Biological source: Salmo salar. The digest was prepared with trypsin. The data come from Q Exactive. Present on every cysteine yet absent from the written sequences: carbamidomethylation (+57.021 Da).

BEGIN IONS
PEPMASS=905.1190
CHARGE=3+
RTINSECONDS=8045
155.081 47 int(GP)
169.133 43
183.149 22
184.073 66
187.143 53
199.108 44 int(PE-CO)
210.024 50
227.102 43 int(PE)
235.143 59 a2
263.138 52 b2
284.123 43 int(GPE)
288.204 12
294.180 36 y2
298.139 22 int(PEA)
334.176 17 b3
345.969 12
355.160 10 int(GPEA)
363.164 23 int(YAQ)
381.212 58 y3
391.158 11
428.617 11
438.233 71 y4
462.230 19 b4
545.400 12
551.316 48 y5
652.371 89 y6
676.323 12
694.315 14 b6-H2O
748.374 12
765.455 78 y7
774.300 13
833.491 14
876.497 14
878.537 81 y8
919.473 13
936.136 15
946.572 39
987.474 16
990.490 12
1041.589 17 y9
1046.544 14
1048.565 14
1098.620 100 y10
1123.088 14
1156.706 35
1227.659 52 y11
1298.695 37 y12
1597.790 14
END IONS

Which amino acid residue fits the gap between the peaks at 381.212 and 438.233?
Gap 57.021: glycine (G), residue mass 57.021.

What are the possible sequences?
VYAQYSSFSVGPEAEGYLLTLGSFK
Estimated confidence: 0.99

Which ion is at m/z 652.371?
m/z 652.371 is due to y6, that is, the last 6 residues (TLGSFK), charge 1+.